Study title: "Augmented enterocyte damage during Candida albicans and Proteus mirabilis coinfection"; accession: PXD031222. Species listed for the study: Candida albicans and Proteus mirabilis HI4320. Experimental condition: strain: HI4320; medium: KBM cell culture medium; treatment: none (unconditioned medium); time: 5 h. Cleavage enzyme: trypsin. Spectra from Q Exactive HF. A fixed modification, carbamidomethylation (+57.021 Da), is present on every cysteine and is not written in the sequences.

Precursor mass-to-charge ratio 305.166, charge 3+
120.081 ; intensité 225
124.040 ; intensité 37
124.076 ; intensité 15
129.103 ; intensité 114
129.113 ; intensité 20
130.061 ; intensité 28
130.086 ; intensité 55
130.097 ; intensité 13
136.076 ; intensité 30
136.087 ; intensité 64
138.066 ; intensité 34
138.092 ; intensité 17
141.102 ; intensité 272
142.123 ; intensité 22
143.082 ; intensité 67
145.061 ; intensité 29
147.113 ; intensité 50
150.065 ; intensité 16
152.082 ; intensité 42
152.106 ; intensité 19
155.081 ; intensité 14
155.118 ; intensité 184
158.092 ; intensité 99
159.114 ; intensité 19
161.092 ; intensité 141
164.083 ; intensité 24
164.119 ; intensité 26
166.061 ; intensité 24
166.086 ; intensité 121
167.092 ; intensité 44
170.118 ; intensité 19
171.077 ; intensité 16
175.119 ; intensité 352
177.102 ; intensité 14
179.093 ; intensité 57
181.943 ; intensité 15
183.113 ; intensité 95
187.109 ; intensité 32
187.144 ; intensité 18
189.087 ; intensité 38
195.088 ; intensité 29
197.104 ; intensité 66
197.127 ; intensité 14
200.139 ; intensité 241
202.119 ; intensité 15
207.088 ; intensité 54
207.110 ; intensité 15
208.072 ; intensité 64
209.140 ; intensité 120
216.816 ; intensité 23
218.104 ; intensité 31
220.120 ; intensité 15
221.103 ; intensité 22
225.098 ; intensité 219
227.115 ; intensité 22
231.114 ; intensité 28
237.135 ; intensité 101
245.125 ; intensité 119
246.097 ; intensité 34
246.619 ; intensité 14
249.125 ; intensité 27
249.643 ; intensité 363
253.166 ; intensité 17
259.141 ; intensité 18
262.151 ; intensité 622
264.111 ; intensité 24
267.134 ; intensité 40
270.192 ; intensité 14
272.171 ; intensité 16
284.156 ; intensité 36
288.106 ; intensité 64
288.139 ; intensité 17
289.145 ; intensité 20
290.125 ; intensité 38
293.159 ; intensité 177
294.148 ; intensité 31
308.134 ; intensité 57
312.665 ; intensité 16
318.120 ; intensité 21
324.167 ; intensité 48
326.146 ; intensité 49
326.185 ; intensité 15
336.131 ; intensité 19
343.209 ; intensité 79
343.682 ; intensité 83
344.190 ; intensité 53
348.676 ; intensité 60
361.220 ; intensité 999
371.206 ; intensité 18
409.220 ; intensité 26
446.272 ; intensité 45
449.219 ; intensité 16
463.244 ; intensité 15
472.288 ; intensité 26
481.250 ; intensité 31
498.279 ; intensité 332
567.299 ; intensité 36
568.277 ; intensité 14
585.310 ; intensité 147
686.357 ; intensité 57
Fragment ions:
* 175.12 = y_1 +R
* 262.15 = y_2 +S
* 361.22 = y_3 +V
* 498.28 = y_4 +H
* 249.64 = y_4++
* 585.31 = y_5 +S
* 293.16 = y_5++
* 686.36 = y_6 +T
* 343.68 = y_6++
* 158.09 = y_1-NH3
* 245.13 = y_2-NH3
* 343.21 = y_3-H2O
* 344.19 = y_3-NH3
* 481.25 = y_4-NH3
* 567.30 = y_5-H2O
* 284.16 = y_5-H2O++
* 200.14 = a_2
* 159.11 = int(VS-CO)
* 161.09 = int(TS-CO)
* 171.08 = int(TS-H2O)
* 187.11 = int(VS)
* 189.09 = int(TS)
* 197.10 = int(SH-CO)
* 207.09 = int(SH-H2O)
* 209.14 = int(HV-CO)
* 225.10 = int(SH)
* 237.14 = int(HV)
* 308.13 = int(TSH-H2O)
* 324.17 = int(SHV)
* 326.15 = int(TSH)
* 129.11 = imm. R
Peptide candidates:
- NITSHVSR, probability 0.99
Modified residues: none
Theoretical neutral mass: 912.4777 Da
Backbone bonds with an ion: 6 of 7
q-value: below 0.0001
Species: Proteus mirabilis
Precursor neutral mass: 912.476 Da
Residues the ladder does not order: N1-I2